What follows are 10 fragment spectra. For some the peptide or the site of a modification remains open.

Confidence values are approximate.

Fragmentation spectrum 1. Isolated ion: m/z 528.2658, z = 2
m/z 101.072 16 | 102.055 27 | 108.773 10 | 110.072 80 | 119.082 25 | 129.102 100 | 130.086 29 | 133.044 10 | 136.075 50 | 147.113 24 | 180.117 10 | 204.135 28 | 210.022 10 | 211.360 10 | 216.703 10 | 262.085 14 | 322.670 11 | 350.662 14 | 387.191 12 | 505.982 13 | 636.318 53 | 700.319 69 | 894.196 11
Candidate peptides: no confident match

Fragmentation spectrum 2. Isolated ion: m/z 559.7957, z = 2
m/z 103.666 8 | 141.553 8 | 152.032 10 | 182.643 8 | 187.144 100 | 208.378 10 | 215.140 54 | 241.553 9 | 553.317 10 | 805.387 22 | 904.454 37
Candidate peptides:
1. TLVEESRER (35%)
Marked peaks:
187.144 → a2
215.140 → b2
805.387 → y6
904.454 → y7

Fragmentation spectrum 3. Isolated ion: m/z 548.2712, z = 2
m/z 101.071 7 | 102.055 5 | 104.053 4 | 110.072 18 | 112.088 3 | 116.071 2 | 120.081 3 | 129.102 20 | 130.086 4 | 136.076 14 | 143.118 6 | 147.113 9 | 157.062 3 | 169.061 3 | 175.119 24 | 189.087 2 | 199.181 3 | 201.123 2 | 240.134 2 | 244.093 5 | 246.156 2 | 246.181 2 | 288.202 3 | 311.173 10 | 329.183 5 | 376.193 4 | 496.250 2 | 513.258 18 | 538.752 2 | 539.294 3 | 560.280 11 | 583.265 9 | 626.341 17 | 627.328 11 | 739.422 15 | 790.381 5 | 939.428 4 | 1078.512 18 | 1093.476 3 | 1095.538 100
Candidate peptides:
1. RLQDNYMR (85%)
Bond coverage: 5 of 7; Species: Trypanosoma brucei
Marked peaks:
101.071 → immonium Q
104.053 → immonium M
112.088 → immonium R-NH3
136.076 → immonium Y
175.119 → y1
496.250 → b4-NH3
583.265 → y4
627.328 → b5
790.381 → b6
939.428 → y7
1095.538 → precursor

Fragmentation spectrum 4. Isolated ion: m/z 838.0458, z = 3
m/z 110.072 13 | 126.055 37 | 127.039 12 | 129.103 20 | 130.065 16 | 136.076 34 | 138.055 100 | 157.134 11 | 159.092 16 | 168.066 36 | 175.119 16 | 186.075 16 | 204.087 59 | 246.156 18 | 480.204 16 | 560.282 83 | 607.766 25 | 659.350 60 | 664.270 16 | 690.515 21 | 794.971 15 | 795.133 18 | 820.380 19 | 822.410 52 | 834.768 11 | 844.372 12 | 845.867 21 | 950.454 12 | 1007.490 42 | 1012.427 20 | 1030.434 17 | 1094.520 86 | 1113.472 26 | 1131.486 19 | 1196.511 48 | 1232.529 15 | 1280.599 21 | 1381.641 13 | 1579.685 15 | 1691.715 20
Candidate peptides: no confident match

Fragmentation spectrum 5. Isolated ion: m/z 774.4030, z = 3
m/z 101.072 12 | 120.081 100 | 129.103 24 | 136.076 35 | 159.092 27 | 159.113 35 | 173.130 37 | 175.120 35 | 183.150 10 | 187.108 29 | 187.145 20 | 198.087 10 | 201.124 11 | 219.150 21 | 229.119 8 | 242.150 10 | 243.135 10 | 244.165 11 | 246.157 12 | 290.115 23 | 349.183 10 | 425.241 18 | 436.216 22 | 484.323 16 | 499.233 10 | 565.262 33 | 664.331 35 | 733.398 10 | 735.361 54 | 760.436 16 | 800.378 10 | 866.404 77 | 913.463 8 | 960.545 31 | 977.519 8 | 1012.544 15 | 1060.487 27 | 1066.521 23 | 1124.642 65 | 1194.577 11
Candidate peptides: no confident match

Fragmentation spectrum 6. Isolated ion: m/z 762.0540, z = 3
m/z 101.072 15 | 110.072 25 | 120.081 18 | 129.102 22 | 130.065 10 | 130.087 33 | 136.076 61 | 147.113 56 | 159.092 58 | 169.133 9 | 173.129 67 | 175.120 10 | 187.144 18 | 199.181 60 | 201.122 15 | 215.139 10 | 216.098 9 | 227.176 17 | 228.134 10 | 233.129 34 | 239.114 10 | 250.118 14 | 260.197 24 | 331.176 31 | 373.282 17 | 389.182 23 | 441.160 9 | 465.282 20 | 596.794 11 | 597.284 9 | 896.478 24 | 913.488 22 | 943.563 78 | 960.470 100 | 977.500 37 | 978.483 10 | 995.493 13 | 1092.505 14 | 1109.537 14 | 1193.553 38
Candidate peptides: no confident match

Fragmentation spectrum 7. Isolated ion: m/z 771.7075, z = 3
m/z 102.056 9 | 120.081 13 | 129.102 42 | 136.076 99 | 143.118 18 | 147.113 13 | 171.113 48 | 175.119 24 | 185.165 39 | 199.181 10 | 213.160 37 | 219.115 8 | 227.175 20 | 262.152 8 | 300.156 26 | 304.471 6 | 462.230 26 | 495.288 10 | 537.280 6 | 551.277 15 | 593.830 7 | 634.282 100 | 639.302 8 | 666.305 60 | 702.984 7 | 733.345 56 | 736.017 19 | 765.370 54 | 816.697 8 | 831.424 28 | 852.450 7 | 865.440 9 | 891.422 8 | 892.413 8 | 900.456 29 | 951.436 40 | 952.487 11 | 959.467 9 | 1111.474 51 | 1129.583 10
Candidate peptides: unknown

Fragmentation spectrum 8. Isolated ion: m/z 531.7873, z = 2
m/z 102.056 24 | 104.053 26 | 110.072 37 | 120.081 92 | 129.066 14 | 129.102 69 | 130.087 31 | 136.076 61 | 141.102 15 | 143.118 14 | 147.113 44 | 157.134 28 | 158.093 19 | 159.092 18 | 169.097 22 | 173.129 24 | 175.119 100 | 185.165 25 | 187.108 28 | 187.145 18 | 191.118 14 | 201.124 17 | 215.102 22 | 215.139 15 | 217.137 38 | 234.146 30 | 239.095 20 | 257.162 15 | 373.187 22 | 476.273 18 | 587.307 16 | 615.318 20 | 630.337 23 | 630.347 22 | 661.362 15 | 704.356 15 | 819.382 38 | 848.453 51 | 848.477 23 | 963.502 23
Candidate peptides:
1. VDTDSVSLVK (70%)
Marked peaks:
129.102 → y1-H2O
130.087 → y1-NH3
147.113 → y1
187.108 → a2
215.102 → b2
848.477 → y8
963.502 → y9

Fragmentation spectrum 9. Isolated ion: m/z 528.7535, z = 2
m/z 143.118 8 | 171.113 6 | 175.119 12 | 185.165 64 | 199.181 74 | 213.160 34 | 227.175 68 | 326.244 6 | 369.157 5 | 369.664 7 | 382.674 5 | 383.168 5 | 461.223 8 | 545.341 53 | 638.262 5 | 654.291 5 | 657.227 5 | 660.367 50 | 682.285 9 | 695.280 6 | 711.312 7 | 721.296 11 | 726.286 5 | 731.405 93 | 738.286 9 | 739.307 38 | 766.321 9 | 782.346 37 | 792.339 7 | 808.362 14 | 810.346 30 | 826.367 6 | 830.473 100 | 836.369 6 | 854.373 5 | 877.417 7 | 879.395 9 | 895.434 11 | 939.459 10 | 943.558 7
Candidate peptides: none found

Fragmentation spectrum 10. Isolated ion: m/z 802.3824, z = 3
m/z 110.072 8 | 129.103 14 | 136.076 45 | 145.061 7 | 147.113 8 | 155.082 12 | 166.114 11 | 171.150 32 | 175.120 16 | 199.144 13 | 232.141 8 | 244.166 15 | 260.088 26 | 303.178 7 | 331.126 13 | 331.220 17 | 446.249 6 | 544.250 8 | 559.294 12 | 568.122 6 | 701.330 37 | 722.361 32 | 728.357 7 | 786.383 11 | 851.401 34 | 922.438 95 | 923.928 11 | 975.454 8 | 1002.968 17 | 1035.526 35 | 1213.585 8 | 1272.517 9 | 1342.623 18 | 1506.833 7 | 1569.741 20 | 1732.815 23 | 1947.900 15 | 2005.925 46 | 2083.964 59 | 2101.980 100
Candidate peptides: no peptide assigned

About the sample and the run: Sampled organism(s): Trypanosoma brucei. The study asks which proteins lie close to the flagellar tip protein CARP3, which is needed for social motility and tsetse fly salivary gland colonization in Trypanosoma brucei. Protein cleavage by trypsin. Source instrument: Q Exactive. These are deconvoluted peaks, so an ion of higher charge, the precursor included, can appear at its 1+ m/z.